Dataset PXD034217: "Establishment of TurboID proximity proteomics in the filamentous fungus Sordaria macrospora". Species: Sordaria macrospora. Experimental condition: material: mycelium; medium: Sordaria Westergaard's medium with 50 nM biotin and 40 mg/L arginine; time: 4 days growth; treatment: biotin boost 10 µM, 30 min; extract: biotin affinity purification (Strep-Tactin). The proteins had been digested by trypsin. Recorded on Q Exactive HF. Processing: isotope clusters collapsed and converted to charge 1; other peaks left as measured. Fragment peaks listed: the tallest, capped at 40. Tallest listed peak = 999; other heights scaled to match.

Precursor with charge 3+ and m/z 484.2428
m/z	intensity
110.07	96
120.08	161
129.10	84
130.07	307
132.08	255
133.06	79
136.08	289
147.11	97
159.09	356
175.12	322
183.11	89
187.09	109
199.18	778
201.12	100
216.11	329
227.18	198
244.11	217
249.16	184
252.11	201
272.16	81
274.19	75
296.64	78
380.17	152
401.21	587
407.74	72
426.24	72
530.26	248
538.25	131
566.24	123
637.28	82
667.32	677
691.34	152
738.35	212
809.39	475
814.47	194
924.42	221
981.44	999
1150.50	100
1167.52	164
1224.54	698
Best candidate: ILGWGDAAHEPER
Probability correct: 99%
Explained intensity: 68%; Bond coverage: 10 of 12; From protein: acetyl-CoA C-acetyltransferase (SMACR_05789, A0A8S8ZIR3); Measured neutral mass: 1449.707 Da
Matched peaks: 981.44 [y9], 199.18 [a2], 1224.54 [y11], 667.32 [y5], 401.21 [y3], 809.39 [y7], 159.09 [immonium W], 216.11 [int(GW-CO)], 175.12 [y1], 530.26 [y4], 924.42 [y8], 244.11 [int(GW)], 738.35 [y6], 227.18 [b2], 1167.52 [y10], 1150.50 [y10-NH3], 110.07 [immonium H]